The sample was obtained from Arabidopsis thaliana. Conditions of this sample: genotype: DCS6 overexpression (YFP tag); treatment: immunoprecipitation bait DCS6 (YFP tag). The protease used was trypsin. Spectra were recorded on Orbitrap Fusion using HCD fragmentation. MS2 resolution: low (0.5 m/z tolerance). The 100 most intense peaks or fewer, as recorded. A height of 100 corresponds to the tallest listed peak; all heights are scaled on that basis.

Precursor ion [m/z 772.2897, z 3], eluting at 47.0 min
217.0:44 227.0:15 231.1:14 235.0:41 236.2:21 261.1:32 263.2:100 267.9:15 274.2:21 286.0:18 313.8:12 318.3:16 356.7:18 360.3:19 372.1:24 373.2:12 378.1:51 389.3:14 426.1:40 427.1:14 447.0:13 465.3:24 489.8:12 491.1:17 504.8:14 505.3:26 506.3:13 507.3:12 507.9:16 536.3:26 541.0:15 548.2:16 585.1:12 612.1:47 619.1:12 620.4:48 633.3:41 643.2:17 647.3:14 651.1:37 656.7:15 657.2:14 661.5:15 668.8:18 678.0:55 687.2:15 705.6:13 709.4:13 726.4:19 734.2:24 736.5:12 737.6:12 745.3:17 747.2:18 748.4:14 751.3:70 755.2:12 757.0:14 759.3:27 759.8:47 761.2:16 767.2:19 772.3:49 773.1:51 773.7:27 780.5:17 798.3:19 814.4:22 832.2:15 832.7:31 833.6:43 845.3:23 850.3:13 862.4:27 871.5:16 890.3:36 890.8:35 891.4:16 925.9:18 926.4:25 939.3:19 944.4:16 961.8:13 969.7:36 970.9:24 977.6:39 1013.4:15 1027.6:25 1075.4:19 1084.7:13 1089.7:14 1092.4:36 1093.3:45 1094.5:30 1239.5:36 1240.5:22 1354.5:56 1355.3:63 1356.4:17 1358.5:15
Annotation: 263.2 [b2] | 1354.5 [y11] | 678.0 [y11++] | 378.1 [b3] | 620.4 [y10++] | 612.1 [b10++] | 633.3 [y5] | 235.0 [a2] | 651.1 [b6] | 1239.5 [y10] | 969.7 [y16++] | 1092.4 [y9] | 890.3 [y14++] | 261.1 [y2] | 832.7 [y13++ or b14-H2O++] | 862.4 [y7] | 759.3 [y12++] | 505.3 [y4] | 372.1 [y3-H2O] | 1240.5 [y10 isotope] | 798.3 [b7] | 747.2 [y6] | 925.9 [y15++] | 447.0 [b4-H2O] | 1084.7 [y18++ or b18++]
Plausible peptides: {"M[Oxidation]DDSADFYDFDDDNKDENK": "almost certain, 99%"}
Elemental formula: C95H131N23O43S; Calculated mass: 2313.8492 Da; Bonds covered: 14 of 18; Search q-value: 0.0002; Measured neutral mass: 2313.847 Da